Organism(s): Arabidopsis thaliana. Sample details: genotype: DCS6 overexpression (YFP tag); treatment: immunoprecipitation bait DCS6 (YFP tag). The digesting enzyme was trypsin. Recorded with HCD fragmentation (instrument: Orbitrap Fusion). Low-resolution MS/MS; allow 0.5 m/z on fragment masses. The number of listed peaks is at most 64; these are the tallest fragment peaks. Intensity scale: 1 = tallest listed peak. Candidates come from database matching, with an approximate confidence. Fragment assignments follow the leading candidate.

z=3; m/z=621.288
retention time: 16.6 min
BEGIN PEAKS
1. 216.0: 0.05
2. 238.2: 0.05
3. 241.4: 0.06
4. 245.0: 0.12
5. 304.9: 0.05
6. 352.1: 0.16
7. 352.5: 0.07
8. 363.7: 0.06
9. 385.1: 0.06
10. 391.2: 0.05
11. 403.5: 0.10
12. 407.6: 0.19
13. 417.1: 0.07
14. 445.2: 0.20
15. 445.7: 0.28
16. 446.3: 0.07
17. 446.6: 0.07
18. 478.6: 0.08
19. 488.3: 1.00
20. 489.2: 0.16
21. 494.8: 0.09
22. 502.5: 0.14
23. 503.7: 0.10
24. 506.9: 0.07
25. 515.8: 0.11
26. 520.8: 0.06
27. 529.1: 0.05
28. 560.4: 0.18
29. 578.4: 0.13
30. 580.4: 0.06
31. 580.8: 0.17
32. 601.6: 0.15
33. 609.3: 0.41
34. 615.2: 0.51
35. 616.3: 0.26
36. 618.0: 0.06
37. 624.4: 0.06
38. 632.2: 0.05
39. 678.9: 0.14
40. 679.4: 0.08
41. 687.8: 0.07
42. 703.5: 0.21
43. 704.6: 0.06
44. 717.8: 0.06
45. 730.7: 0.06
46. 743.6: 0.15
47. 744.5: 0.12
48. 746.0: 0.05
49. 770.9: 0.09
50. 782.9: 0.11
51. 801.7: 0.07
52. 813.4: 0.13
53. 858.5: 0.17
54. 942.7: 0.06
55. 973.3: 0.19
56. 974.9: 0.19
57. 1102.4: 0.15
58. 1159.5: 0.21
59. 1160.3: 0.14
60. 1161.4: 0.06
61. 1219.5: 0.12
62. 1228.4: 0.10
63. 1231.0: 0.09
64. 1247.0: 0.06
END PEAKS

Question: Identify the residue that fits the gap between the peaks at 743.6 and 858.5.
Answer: The two peaks differ by 114.9; this matches aspartate (D), residue mass 115.0.

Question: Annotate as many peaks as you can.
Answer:
m/z 245.0: y4++
m/z 391.2: y3
m/z 445.7: y8++
m/z 488.3: y4
m/z 489.2: y4 iso1
m/z 506.9: b9-H2O++
m/z 515.8: b9++
m/z 560.4: y10++
m/z 580.4: b10++
m/z 618.0: y11++
m/z 678.9: b12-H2O++
m/z 687.8: b12++
m/z 703.5: y6
m/z 704.6: y6 iso1
m/z 743.6: b6
m/z 770.9: b14-H2O++
m/z 858.5: b7
m/z 973.3: b8
m/z 1159.5: b10
m/z 1160.3: b10 iso1

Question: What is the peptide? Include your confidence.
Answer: KDRVEDDDGESKPSER
Probability correct: 0.99

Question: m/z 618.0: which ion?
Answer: Ion: y11++. m/z: 618.0. Corresponds to the last 11 residues (DDDGESKPSER), charge 2+.

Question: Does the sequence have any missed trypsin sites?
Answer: 2 in total, after K1 and R3.

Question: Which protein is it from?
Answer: Protein CTR9 homolog (VIP6, B5X0I6), residues 937 to 952 (other genes whose proteins hold it: 3).

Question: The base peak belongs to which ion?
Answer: m/z 488.3 represents y4, namely the last 4 residues (PSER), charge 1+.